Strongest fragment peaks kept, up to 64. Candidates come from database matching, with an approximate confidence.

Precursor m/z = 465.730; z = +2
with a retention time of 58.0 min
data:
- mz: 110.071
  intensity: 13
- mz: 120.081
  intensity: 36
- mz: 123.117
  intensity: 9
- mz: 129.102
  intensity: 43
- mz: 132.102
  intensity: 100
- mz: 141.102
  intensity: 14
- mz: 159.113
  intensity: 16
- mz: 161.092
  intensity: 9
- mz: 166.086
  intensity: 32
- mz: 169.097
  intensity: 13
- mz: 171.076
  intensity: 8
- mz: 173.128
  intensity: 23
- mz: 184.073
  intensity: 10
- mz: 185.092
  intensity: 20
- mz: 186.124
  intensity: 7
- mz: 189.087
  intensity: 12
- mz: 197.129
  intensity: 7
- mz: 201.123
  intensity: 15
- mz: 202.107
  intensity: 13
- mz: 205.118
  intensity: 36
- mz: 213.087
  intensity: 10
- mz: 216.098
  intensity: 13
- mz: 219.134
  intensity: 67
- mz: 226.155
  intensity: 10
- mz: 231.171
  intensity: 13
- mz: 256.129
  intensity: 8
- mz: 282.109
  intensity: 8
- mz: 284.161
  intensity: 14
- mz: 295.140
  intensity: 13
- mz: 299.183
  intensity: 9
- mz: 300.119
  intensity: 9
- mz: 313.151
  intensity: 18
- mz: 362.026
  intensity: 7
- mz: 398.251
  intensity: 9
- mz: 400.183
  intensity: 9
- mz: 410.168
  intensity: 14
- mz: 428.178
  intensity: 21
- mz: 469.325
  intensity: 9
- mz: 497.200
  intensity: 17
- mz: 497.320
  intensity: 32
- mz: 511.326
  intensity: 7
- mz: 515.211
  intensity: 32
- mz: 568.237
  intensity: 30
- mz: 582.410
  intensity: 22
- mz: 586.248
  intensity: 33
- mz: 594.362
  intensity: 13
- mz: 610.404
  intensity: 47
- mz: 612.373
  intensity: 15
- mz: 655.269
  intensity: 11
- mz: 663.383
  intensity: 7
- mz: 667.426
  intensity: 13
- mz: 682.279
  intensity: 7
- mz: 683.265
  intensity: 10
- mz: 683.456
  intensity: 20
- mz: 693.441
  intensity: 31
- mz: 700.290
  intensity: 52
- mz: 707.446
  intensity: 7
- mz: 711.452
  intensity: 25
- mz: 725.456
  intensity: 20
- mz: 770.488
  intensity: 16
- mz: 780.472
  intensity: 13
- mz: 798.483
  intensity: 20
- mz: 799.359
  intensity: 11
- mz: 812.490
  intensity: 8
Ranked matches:
* DPSQSANVL | 0.99
Molecular formula: C38H63N11O16
Theoretical neutral mass: 929.4454 Da
Matched intensity: 35%
Bond coverage: 7 of 8
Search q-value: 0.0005
Measured neutral mass: 929.445 Da
Assignments:
ion	m/z
y1	132.10
b7	700.29
b6	586.25
b5	515.21
b6-H2O	568.24
b4	428.18
a2	185.09
internal PSQ	313.15
b5-H2O	497.20
b4-H2O	410.17
y2	231.17
internal PSQ-H2O	295.14
b8	799.36
b7-NH3	683.27
b2	213.09
b3	300.12
a4	400.18
b3-H2O	282.11
b7-H2O	682.28

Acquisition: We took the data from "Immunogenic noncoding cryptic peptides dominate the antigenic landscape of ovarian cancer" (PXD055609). The sample originates from Homo sapiens. Conditions of this sample: clinical group: metastatic ovarian cancer; extract: HLA class I immunopeptidome. Which protease was used? None; the peptides were measured undigested. Instrument used: Orbitrap Eclipse. Fragmentation used: HCD.